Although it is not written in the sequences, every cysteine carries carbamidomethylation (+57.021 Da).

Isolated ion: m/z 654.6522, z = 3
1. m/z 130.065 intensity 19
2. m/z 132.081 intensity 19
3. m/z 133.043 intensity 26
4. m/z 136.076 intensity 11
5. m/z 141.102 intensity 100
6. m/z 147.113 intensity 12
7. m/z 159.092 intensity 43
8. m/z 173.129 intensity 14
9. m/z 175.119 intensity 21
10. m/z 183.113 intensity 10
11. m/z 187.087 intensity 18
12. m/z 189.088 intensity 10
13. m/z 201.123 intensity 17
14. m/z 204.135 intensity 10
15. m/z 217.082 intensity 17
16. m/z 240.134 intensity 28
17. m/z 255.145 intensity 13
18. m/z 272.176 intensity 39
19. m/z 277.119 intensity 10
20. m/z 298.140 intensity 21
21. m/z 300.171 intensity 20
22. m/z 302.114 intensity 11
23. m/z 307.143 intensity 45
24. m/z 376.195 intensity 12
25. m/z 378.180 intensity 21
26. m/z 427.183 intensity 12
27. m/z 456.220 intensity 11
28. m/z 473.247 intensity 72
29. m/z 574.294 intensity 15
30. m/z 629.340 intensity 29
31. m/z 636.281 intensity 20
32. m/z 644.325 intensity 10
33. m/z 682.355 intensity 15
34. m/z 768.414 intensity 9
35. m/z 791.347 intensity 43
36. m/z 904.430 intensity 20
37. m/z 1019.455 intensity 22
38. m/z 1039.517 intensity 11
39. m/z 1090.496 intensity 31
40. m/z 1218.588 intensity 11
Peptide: IWDTVEKADIGCTPGSGR
Probability: 99%
Modifications: only the fixed ones; Mass error: +1.8 ppm; Matched intensity: 52%; Protein: Complement C3 (C3, A0A9L0RG95); Protein positions: 688-705; Organism: Equus caballus; Neutral mass: 1960.935 Da; Order taken from the database: I1-W2, D3-E6, G11-C12, G15-G17
Peak labels: imm(C(cam)) (133.043) | imm(W) (159.092) | TV-CO internal (173.129) | y(1) (175.119) | TV-H2O internal (183.113) | DT-CO internal (189.088) | TV internal (201.123) | DT internal (217.082) | a(2) (272.176) | b(2) (300.171) | WD internal (302.114) | y(4) (376.195) | y(5)-NH3 (456.220) | y(5) (473.247) | y(6) (574.294) | y(8) (791.347) | y(9) (904.430) | y(10) (1019.455) | y(11) (1090.496) | y(12) (1218.588)

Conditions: Species: Equus caballus. Experimental condition: material: synovial fluid; health: healthy; collection: post mortem, abattoir; extract: ProteoMiner low-abundance protein enrichment, on-bead tryptic digest. Digestion enzyme: trypsin. MS instrument: Q Exactive.